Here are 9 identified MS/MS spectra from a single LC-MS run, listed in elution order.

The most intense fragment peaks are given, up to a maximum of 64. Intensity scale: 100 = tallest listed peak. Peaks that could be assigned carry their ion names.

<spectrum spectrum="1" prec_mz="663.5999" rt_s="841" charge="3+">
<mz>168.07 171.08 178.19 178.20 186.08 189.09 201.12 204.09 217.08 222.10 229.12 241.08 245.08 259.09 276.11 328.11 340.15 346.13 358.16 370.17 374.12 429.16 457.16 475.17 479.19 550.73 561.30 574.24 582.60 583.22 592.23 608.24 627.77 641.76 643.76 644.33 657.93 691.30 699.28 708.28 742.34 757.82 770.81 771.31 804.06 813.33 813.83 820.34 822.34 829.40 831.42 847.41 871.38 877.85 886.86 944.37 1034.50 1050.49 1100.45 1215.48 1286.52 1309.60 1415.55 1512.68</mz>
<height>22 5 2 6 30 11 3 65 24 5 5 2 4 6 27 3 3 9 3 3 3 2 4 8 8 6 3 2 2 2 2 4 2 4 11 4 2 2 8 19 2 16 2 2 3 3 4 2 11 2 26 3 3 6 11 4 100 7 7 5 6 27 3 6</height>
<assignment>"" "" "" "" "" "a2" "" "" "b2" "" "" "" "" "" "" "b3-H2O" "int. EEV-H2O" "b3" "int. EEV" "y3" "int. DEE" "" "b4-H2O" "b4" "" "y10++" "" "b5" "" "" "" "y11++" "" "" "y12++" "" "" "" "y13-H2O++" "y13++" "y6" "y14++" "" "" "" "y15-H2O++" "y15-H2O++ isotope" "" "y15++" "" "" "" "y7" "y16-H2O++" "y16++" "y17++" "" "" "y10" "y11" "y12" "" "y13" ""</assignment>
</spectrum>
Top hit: TDEEVEADGGDEKEDHVD (firm)
Elemental formula: C78H117N21O40
Mass error: +0.6 ppm
Explained intensity: 34%
Backbone bonds with an ion: 11 of 17

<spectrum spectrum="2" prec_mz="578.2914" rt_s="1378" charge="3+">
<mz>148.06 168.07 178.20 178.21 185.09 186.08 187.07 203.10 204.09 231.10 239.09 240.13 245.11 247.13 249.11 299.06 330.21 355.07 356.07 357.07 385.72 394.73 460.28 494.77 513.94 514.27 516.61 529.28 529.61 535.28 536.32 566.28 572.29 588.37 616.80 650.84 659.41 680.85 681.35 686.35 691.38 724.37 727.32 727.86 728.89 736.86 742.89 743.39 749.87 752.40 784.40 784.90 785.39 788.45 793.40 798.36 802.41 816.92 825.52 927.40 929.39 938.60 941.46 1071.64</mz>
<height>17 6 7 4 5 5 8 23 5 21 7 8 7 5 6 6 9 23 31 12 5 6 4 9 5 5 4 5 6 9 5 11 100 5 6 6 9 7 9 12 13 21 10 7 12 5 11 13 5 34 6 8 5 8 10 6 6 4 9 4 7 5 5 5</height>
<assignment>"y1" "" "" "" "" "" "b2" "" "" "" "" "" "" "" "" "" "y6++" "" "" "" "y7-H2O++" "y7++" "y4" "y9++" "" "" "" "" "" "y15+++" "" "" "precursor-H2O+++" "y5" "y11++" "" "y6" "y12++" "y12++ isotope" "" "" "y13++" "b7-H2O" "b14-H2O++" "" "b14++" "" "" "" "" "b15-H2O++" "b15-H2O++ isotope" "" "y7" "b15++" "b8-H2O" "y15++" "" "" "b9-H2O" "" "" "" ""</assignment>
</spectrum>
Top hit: EGVSKEDAEEAKKALE (firm)
Elemental formula: C72H121N19O30
Mass error: -0.2 ppm
Explained intensity: 44%
Backbone bonds with an ion: 12 of 15

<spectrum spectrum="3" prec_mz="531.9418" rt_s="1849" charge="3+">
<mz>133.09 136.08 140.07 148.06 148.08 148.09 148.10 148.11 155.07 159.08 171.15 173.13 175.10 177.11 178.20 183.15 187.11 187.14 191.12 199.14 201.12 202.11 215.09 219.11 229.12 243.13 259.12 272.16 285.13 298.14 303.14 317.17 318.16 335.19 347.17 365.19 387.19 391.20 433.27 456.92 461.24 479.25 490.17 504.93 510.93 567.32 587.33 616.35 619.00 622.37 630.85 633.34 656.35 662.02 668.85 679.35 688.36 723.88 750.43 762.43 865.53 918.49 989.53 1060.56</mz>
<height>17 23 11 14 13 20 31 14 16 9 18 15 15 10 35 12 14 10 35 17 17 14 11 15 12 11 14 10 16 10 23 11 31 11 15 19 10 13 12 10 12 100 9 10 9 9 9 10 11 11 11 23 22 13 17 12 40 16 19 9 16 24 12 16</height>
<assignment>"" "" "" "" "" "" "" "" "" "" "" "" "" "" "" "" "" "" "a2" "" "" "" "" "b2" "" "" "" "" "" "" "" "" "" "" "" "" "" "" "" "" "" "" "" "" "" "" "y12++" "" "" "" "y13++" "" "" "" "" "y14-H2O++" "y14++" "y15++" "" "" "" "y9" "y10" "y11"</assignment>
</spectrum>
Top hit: FADSIAAGTAKEKIGD (good)
Elemental formula: C69H112N18O25
Mass error: -0.6 ppm
Explained intensity: 18%
Backbone bonds with an ion: 7 of 15

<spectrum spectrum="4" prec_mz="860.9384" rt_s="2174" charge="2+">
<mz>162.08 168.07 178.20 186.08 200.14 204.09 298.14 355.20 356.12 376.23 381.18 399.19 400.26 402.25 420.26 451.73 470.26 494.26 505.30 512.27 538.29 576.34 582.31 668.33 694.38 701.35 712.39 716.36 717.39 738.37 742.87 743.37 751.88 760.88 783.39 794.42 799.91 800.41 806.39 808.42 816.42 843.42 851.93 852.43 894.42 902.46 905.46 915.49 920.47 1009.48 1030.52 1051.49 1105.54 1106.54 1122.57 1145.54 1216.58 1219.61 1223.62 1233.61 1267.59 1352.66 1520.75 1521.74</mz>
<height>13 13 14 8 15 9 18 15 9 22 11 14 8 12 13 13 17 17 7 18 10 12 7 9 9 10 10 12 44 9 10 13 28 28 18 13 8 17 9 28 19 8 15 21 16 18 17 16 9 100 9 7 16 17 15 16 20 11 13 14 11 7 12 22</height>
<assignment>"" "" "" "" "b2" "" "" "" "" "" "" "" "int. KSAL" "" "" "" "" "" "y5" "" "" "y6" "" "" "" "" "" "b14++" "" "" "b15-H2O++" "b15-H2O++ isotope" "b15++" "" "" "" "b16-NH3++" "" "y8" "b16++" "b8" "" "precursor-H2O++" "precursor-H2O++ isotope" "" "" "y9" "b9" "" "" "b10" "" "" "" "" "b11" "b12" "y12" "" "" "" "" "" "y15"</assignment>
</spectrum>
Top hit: AKSNTTNVVDDAKSALS (firm)
Elemental formula: C70H121N21O29
Mass error: -1.0 ppm
Explained intensity: 31%
Backbone bonds with an ion: 10 of 16
Another precursor seems to contribute: VTPAETLPEPSEPEKP (2+, m/z 860.94): y4 at 470.26; b7 at 712.39; y7 at 783.39; y9 at 1009.48; b11 at 1122.57; y11 at 1223.62; y12 at 1352.66; y14 at 1520.75

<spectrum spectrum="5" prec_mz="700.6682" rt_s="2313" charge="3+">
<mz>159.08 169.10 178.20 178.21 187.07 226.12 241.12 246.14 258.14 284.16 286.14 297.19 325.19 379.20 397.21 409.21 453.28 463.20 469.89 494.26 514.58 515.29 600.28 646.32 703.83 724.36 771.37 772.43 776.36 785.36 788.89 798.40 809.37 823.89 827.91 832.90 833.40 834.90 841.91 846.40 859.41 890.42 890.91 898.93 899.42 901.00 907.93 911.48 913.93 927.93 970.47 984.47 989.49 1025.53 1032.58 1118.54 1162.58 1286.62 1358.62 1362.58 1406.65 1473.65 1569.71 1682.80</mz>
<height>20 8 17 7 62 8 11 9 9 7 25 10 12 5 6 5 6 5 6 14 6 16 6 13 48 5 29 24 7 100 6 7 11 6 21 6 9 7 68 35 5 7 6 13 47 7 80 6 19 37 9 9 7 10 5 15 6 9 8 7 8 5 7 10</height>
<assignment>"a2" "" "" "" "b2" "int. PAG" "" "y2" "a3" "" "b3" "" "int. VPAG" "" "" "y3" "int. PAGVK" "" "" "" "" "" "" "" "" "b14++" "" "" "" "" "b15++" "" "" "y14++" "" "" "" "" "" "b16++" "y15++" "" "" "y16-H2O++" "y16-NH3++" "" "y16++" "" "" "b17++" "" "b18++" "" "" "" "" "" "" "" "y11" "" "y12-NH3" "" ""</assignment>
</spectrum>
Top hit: DAVPAGVKTEDINHEDYLN (firm)
Elemental formula: C90H138N24O34
Mass error: +1.0 ppm
Explained intensity: 40%
Backbone bonds with an ion: 10 of 18

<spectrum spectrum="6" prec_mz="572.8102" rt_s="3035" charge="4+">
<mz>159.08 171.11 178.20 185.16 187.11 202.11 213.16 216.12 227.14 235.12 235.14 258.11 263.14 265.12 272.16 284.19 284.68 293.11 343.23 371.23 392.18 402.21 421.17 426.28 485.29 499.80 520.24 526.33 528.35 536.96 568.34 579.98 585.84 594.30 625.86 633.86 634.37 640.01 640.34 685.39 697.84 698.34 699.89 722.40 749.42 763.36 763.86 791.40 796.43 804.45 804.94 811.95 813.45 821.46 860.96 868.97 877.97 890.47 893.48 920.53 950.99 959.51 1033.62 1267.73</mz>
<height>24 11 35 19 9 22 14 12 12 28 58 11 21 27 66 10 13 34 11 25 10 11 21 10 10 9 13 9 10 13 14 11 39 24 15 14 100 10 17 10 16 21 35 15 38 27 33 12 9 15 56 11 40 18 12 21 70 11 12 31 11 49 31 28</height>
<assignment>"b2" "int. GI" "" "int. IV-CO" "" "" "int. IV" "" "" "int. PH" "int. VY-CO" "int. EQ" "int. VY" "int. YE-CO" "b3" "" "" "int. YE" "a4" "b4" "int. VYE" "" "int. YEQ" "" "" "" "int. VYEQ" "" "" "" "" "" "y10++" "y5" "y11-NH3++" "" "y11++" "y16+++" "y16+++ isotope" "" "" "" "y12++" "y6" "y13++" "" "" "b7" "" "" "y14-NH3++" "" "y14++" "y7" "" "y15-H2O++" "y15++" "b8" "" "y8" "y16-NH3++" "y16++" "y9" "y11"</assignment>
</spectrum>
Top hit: TGIVYEQVMPHLVVKPHQVN (firm)
Elemental formula: C104H166N28O28S
Mass error: -1.3 ppm
Explained intensity: 73%
Backbone bonds with an ion: 14 of 19

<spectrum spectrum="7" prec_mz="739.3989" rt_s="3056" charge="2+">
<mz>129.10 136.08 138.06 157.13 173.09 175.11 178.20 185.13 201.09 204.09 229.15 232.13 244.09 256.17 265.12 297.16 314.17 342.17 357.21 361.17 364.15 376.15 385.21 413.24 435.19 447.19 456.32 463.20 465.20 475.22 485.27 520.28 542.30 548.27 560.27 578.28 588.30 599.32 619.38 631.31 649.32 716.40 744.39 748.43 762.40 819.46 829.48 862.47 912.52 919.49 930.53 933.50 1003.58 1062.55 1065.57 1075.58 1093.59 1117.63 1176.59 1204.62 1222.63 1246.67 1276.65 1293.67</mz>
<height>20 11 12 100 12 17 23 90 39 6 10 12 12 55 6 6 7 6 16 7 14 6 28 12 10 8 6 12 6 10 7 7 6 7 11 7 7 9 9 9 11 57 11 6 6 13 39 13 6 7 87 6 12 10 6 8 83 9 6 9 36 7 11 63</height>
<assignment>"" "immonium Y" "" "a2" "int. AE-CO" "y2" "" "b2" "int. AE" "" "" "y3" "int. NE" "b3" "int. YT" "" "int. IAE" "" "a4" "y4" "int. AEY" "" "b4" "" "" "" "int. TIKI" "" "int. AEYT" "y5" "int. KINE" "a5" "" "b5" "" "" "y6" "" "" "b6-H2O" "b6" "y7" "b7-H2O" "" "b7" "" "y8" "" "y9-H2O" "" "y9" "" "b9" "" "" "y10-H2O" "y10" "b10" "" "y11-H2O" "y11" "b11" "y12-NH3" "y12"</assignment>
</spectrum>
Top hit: AIAEYTIKINEGGV (firm)
Elemental formula: C66H108N16O22
Mass error: +0.6 ppm
Explained intensity: 80%
Backbone bonds with an ion: 11 of 13

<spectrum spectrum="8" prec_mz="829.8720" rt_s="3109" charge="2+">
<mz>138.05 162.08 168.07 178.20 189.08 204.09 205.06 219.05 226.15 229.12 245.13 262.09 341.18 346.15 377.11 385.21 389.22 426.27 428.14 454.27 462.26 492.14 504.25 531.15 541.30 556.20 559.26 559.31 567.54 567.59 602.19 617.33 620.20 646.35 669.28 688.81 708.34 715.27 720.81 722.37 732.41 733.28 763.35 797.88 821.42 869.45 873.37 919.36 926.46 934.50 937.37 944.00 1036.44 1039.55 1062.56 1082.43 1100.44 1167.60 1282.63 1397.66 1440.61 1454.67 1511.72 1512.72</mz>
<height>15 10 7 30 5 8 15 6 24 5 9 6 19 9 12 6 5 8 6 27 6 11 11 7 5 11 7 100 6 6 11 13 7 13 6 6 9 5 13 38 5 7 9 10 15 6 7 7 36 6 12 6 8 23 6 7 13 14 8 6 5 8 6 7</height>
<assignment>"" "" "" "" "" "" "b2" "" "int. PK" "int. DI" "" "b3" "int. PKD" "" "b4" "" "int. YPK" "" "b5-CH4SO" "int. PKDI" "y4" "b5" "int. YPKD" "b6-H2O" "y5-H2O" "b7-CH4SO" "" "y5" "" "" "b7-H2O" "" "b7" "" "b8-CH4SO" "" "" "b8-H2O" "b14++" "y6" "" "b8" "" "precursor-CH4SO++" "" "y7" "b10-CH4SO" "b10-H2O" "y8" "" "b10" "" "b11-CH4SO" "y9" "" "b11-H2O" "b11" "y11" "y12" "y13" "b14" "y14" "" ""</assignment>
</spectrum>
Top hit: M[Oxidation]GGDDGALGFYPKDIS (firm)
Elemental formula: C72H107N17O26S
Mass error: +0.0 ppm
Explained intensity: 70%
Backbone bonds with an ion: 11 of 15

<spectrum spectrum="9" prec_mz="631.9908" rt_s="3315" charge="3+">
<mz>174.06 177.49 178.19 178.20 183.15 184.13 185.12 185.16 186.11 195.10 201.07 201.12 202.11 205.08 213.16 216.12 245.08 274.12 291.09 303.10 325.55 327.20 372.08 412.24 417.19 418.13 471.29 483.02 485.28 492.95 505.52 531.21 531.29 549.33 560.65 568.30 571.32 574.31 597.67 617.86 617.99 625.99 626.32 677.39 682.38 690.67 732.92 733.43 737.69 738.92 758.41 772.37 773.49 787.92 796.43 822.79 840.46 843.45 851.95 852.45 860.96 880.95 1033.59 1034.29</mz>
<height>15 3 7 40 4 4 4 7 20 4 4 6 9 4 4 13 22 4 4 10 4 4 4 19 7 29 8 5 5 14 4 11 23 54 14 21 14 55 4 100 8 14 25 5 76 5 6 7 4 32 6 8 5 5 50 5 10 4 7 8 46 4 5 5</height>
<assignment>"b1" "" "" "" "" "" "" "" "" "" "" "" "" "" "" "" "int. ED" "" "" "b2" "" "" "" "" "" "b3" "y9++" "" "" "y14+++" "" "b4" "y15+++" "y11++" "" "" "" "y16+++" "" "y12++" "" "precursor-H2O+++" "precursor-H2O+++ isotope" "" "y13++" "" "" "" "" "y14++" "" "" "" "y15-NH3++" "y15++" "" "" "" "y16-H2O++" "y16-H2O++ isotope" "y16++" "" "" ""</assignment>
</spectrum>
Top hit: [Acetyl]-MEDLEHGVNVARVARVG (good)
Elemental formula: C79H132N26O26S
Mass error: -1.1 ppm
Explained intensity: 64%
Backbone bonds with an ion: 7 of 16

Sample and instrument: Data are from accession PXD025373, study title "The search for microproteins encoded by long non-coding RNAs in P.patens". Sample: Physcomitrium patens. Endogenous peptide extraction as described previously; LC-MS/MS on a Q Exactive HF. Sample conditions: material: gametophore; extract: endogenous peptides. The peptides were not produced by a protease digestion step. Which instrument and fragmentation? Q Exactive HF and HCD.